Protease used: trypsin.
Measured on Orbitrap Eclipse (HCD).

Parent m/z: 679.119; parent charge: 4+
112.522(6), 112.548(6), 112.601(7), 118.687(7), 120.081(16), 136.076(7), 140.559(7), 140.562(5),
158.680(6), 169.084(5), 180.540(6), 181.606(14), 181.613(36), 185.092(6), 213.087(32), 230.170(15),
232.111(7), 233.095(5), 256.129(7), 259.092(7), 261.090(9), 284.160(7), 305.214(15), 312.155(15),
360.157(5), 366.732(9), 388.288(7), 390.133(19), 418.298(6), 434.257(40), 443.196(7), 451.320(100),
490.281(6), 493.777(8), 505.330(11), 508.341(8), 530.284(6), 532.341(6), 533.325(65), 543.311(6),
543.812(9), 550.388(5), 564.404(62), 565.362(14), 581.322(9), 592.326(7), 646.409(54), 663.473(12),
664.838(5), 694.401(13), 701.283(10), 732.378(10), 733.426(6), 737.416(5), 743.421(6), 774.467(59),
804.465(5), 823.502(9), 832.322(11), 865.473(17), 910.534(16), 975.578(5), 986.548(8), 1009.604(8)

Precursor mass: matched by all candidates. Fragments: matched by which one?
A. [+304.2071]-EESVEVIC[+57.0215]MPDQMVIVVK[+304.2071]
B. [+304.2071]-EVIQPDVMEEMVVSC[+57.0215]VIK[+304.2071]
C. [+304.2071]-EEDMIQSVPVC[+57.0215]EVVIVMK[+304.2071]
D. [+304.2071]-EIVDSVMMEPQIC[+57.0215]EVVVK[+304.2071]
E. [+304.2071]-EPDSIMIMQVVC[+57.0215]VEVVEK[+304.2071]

Select B ([+304.2071]-EVIQPDVMEEMVVSC[+57.0215]VIK[+304.2071]).

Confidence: secure
Matched peaks:
| m/z | ion |
|---|---|
| 185.092 | PD-CO internal |
| 213.087 | PD internal |
| 233.095 | ME-CO internal |
| 259.092 | EE internal |
| 261.090 | ME internal |
| 305.214 | tag ion |
| 312.155 | PDV internal |
| 360.157 | VME internal |
| 390.133 | MEE internal |
| 434.257 | b1 |
| 443.196 | PDVM internal |
| 451.320 | y1 |
| 505.330 | a2 |
| 533.325 | b2 |
| 564.404 | y2 |
| 646.409 | b3 |
| 663.473 | y3 |
| 701.283 | PDVMEE internal |
| 774.467 | b4 |
| 823.502 | y4 |
| 910.534 | y5 |
| 986.548 | b6 |
| 1009.604 | y6 |